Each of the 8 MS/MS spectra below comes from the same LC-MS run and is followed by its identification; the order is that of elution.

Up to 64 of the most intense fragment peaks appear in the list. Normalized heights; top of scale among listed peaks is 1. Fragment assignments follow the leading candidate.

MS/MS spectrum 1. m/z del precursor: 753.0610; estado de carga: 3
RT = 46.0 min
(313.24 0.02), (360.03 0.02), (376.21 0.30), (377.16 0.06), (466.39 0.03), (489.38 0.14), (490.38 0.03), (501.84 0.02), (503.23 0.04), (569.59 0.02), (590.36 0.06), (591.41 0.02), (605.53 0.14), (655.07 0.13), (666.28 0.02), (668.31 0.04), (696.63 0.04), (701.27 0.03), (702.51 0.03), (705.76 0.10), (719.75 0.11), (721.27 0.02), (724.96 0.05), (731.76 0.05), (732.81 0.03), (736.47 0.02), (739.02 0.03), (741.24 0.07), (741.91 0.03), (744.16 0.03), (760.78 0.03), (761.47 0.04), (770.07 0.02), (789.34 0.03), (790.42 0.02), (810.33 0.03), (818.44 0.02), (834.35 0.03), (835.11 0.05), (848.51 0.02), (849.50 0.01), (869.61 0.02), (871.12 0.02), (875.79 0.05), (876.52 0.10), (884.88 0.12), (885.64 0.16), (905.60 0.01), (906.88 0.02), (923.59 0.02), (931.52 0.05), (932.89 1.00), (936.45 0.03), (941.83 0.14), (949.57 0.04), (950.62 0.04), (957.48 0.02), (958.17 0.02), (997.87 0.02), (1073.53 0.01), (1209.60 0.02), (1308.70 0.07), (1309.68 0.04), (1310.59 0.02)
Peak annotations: 376.21 = y1 +K(tmt), 489.38 = y2 +L, 590.36 = y3 +T, 719.75 = y4 +E, 848.51 = y5 +E, 949.57 = y6 +T, 789.34 = b5, 936.45 = b6 +F, 1209.60 = b9 +SDA, 605.53 = b9 2+, 1308.70 = b10 +V, 655.07 = b10 2+, 705.76 = b11 2+ +T, 770.07 = b12 2+ +E, 884.88 = b14 2+ +ET, 931.52 = y6-H2O, 932.89 = b15-H2O 2+, 941.83 = b15 2+ or y15-NH3 2+, 377.16 = y1 M+1, 490.38 = y2 M+1, 591.41 = y3 M+1, 849.50 = y5 M+1, 1309.68 = b10 M+1
Candidates:
#1 (tmt)-EVMAEFSDAVTEETLK(tmt), 99%
Molecular formula: C93[13C]8H163N19[15N]2O34S | Calculated monoisotopic mass: 2256.1601 Da | Taxon: Homo sapiens | Neutral mass: 2256.161 Da | Residues whose order the peaks leave open: E1-E5, S7-A9

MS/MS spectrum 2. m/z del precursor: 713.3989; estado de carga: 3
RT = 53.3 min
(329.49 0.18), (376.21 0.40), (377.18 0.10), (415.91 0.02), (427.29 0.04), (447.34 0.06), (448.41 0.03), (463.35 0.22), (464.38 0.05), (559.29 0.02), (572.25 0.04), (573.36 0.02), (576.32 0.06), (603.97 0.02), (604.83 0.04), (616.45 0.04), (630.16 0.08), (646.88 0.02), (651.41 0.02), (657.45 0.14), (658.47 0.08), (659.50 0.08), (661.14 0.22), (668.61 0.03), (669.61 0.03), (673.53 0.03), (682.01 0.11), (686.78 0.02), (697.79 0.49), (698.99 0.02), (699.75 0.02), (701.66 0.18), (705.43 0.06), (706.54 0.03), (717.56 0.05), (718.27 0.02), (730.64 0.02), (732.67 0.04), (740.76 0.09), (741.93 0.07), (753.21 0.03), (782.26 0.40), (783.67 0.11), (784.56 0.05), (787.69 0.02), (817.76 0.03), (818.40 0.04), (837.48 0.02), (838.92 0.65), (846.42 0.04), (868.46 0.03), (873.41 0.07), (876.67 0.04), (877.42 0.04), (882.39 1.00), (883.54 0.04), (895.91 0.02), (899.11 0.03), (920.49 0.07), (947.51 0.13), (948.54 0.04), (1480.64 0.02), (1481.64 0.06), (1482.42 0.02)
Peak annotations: 376.21 = y1 +K(tmt), 463.35 = y2 +S, 576.32 = y3 +L, 705.43 = y4 +E, 559.29 = b3 +(tmt)-TLD, 818.40 = b5 +QM, 947.51 = b6 +E, 782.26 = b11 2+, 838.92 = b12 2+ +L, 882.39 = b13 2+ +S, 661.14 = y9 2+ or b9 2+, 377.18 = y1 M+1, 464.38 = y2 M+1, 706.54 = y4 M+1, 948.54 = b6 M+1
Candidates:
#1 (tmt)-TLDQMEPYLIELSK(tmt), 99%
Molecular formula: C91[13C]8H162N18[15N]2O29S | Calculated monoisotopic mass: 2137.1746 Da | Taxon: Homo sapiens | Neutral mass: 2137.175 Da | Residues whose order the peaks leave open: T1-D3, Q4-M5, P7-I10

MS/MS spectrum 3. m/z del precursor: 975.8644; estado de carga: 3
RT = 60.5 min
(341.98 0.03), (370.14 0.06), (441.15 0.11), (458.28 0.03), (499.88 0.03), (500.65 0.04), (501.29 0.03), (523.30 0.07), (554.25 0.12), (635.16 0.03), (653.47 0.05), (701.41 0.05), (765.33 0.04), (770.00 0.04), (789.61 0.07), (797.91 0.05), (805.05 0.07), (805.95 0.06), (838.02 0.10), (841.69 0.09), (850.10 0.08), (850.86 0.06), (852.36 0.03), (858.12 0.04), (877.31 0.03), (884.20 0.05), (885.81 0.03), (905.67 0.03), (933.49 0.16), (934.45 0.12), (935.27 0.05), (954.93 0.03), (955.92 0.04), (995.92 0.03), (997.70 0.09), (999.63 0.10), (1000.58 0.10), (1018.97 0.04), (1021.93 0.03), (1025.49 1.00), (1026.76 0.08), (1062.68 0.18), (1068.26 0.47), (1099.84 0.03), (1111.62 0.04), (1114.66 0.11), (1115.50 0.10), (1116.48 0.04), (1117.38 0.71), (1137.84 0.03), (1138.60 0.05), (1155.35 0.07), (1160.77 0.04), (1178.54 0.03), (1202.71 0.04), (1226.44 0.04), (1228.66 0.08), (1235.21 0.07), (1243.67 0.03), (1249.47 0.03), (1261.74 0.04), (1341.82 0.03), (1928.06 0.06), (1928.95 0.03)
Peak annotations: 523.30 = y2 +FK(tmt), 789.61 = y4 +HE, 999.63 = y6 +PI, 1114.66 = y7 +D, 805.05 = y12 2+, 884.20 = y14 2+ +TG, 1117.38 = y18 2+, 458.28 = b2 +(tmt)-LD, 933.49 = b6, 850.10 = b14 2+, 1137.84 = b19 2+, 1243.67 = b9-NH3, 1115.50 = y7 M+1
Candidates:
#1 (tmt)-LDFSLQPETGPGNLIDPIHEFK(tmt), 99%
Molecular formula: C129[13C]8H211N29[15N]2O39 | Calculated monoisotopic mass: 2924.5690 Da | Taxon: Homo sapiens | Neutral mass: 2924.571 Da | Residues whose order the peaks leave open: L1-D2, F3-S4, L5-Q6, P7-E8, T9-G10, P11-L14, P17-I18, F21-K22

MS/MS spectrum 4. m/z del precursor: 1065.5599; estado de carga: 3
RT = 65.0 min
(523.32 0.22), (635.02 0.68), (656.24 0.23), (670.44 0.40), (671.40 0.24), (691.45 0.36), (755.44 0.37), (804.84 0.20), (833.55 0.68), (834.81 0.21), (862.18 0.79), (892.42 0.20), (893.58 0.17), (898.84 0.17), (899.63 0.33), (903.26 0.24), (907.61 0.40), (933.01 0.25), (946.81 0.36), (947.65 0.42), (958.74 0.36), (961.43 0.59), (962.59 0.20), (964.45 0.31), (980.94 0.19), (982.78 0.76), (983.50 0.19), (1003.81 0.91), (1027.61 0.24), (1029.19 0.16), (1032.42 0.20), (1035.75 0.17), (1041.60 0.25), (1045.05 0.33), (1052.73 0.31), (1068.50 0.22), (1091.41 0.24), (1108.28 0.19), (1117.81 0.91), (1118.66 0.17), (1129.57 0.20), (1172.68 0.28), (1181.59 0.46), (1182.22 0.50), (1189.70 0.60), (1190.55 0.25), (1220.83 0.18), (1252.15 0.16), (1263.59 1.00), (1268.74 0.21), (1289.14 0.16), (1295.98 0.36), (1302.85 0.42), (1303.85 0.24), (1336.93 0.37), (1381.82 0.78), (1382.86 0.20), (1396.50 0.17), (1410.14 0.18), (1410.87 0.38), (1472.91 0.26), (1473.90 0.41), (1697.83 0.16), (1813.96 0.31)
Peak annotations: 523.32 = y2 +FK(tmt), 670.44 = y3 +F, 833.55 = y4 +Y, 961.43 = y5 +Q, 1189.70 = y7 +EV, 1302.85 = y8 +L, 1472.91 = y10 +GL, 1813.96 = y13 +PED, 907.61 = y13 2+, 964.45 = y14 2+ +L, 1220.83 = y18 2+, 656.24 = b4, 755.44 = b5 +V, 892.42 = b6 +H, 1052.73 = b7 +C(cam), 1268.74 = b9 +TD, 635.02 = b9 2+, 1381.82 = b10 +L, 691.45 = b10 2+, 804.84 = b12 2+ +PE, 862.18 = b13 2+ +D, 946.81 = b15 2+ +GL, 1003.81 = b16 2+ +L, 1068.50 = b17 2+ +E, 1117.81 = b18 2+ +V, 1181.59 = b19 2+ +Q, 1263.59 = b20 2+ +Y, 1336.93 = b21 2+ +F, 1410.14 = b22 2+ +F, 1172.68 = y7-NH3 or b19-H2O 2+, 962.59 = y5 M+1, 1190.55 = y7 M+1, 1303.85 = y8 M+1, 1382.86 = b10 M+1
Candidates:
#1 (tmt)-IQNAVHC(cam)TDLPEDGLLEVQYFFK(tmt), 99%
Molecular formula: C140[13C]8H226N32[15N]2O42S | Calculated monoisotopic mass: 3193.6524 Da | Taxon: Homo sapiens | Neutral mass: 3193.658 Da | Residues whose order the peaks leave open: I1-A4, T8-D9, P11-E12, G14-L15

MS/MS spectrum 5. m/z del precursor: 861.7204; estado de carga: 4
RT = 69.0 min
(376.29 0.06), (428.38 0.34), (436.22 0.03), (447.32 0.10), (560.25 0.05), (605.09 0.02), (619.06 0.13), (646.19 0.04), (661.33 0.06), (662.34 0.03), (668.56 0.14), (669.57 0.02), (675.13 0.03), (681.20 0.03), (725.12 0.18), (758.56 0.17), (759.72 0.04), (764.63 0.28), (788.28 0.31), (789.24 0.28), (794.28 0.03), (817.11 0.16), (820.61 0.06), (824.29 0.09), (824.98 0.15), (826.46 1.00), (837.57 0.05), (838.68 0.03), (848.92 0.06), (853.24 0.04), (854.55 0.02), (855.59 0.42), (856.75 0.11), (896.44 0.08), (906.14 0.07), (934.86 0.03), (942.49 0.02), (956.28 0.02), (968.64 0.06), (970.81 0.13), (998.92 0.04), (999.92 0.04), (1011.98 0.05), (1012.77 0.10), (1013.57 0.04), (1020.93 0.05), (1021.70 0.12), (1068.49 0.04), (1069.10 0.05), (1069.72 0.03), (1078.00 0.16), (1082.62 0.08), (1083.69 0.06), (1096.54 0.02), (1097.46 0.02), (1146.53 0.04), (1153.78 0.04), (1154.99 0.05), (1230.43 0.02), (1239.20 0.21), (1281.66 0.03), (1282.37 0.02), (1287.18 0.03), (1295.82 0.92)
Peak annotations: 376.29 = y1 +K(tmt), 447.32 = y2 +A, 661.33 = y4 +TL, 758.56 = y5 +P, 855.59 = y6 +P, 428.38 = y6 2+, 968.64 = y7 +L, 1082.62 = y8 +N, 1153.78 = y9 +A, 619.06 = b8 2+, 668.56 = b9 2+ +V, 725.12 = b10 2+ +I, 824.29 = b12 2+ +QA, 906.14 = b13 2+ +Y, 970.81 = b14 2+ +E, 1078.00 = b16 2+ +TL, 764.63 = b17 3+ +H, 788.28 = b18 3+ +A, 826.46 = b19 3+ +N, 837.57 = y6-H2O, 662.34 = y4 M+1, 759.72 = y5 M+1, 838.68 = y6-H2O M+1, 856.75 = y6 M+1, 1083.69 = y8 M+1
Candidates:
#1 (tmt)-QRPMFMSEVIQAYETLHANLPPTLAK(tmt), 99%
Molecular formula: C150[13C]8H253N37[15N]2O42S2 | Calculated monoisotopic mass: 3442.8511 Da | Taxon: Homo sapiens | Neutral mass: 3442.852 Da | Residues whose order the peaks leave open: Q1-E8, Q11-A12, T15-L16, T23-L24

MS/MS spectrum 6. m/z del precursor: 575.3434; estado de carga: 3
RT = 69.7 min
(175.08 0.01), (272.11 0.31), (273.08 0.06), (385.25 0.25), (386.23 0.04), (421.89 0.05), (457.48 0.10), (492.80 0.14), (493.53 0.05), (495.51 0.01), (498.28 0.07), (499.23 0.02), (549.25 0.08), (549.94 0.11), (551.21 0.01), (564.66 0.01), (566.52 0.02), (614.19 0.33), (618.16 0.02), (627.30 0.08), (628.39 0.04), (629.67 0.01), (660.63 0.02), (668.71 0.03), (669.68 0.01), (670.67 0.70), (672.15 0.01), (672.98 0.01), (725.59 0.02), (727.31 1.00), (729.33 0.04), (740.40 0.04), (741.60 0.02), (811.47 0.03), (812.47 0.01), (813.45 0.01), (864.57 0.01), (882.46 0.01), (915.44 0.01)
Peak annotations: 272.11 = y2 +PR, 385.25 = y3 +L, 627.30 = y5 +EL, 740.40 = y6 +L, 811.47 = y7 +A, 882.46 = y8 +A, 729.33 = b5, 457.48 = b7 2+ +IA, 492.80 = b8 2+ +A, 549.25 = b9 2+ +L, 614.19 = b10 2+ +E, 670.67 = b11 2+ +L, 727.31 = b12 2+ +L, 386.23 = y3 M+1, 628.39 = y5 M+1, 812.47 = y7 M+1
Candidates:
#1 (tmt)-DEALAIAALELLPR, 99%
Molecular formula: C75[13C]4H135N18[15N]O23 | Calculated monoisotopic mass: 1723.0083 Da | Taxon: Homo sapiens | Neutral mass: 1723.008 Da | Residues whose order the peaks leave open: D1-A5, P13-R14

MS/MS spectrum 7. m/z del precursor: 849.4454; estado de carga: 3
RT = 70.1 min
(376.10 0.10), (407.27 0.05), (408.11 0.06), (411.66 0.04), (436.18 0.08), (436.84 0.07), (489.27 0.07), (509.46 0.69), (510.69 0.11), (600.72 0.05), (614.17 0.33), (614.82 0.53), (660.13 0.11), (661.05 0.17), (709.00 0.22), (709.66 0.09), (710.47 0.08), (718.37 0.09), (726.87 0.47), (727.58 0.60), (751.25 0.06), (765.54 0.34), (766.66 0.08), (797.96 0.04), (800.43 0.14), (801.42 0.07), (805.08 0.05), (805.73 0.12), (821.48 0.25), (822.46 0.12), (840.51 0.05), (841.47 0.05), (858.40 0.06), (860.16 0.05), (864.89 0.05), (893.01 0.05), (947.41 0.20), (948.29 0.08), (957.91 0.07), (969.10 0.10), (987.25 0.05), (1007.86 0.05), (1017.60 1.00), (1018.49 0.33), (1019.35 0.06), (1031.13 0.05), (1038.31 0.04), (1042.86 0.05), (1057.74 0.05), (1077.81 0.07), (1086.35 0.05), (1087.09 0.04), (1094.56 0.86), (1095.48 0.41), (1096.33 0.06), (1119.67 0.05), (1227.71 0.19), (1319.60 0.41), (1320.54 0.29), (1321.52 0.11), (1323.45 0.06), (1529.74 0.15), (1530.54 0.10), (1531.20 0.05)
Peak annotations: 376.10 = y1 +K(tmt), 489.27 = y2 +I, 821.48 = y5 +C(cam)GD, 1017.60 = y7 +PV, 509.46 = y7 2+, 1227.71 = y9 +PL, 614.82 = y9 2+, 726.87 = y11 2+ +PQ, 864.89 = y13 2+ +EF, 947.41 = b5, 1094.56 = b6 +F, 1319.60 = b8 +PQ, 660.13 = b8 2+, 709.00 = b9 2+ +P, 1529.74 = b10 +L, 765.54 = b10 2+, 805.08 = b11-H2O 2+, 718.37 = y11-NH3 2+ or y11-H2O 2+, 800.43 = y12 2+ or b4-H2O, 822.46 = y5 M+1, 948.29 = b5 M+1, 1018.49 = y7 M+1, 1095.48 = b6 M+1, 1320.54 = b8 M+1, 1530.54 = b10 M+1
Candidates:
#1 (tmt)-FMYFEFPQPLPVC(cam)GDIK(tmt), 99%
Molecular formula: C116[13C]8H182N22[15N]2O29S2 | Calculated monoisotopic mass: 2545.3155 Da | Taxon: Homo sapiens | Neutral mass: 2545.314 Da | Residues whose order the peaks leave open: F1-F4, P7-Q8, P11-V12, C13-D15

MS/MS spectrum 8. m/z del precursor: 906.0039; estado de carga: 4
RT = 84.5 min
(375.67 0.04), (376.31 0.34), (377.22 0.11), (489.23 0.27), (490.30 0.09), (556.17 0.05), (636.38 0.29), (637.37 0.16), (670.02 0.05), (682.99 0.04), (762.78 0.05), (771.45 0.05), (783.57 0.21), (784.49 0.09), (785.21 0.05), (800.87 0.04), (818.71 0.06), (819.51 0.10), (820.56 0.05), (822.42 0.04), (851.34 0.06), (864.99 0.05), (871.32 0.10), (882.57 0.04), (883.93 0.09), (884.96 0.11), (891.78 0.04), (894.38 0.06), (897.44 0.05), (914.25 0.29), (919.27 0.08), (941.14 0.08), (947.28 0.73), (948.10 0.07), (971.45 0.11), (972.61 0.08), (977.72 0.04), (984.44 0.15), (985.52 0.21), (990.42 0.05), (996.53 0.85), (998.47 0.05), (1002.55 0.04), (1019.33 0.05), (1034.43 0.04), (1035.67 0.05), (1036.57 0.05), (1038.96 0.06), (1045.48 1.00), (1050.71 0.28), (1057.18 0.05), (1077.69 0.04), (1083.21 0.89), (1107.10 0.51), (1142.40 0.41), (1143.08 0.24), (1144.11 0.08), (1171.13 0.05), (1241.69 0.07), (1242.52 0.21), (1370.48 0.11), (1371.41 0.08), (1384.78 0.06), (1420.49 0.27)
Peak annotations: 376.31 = y1 +K(tmt), 489.23 = y2 +L, 636.38 = y3 +F, 783.57 = y4 +F, 882.57 = y5 +V, 670.02 = y9 2+, 883.93 = y13 2+, 771.45 = b5, 971.45 = b7 +IS, 871.32 = b15 2+, 1107.10 = b19 2+, 1142.40 = b20 2+ +A, 1241.69 = b22 2+ +QA, 1370.48 = b24 2+ +QE, 984.44 = b17 2+ or y15 2+, 377.22 = y1 M+1, 490.30 = y2 M+1, 637.37 = y3 M+1, 784.49 = y4 M+1, 972.61 = b7 M+1
Candidates:
#1 (tmt)-EPTVDISPDTVGTLSLIMLAQAQEVFFLK(tmt), 90%
Molecular formula: C160[13C]8H272N34[15N]2O49S | Calculated monoisotopic mass: 3619.9829 Da | Taxon: Homo sapiens | Neutral mass: 3619.986 Da | Residues whose order the peaks leave open: E1-D5, I6-S7, P8-S15, I17-L19, Q21-A22, Q23-E24

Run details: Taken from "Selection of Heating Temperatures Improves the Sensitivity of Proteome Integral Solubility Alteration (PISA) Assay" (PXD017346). The sample material stems from Homo sapiens. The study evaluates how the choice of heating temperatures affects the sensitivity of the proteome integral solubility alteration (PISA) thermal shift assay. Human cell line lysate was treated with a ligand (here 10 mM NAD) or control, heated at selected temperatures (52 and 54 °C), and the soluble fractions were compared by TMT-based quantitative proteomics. Recorded for this sample: material: cell line lysate. Proteolysis was carried out with trypsin. Spectra from Orbitrap Fusion, fragmentation method CID. Fragment masses are of low resolution, good to about 0.5 m/z.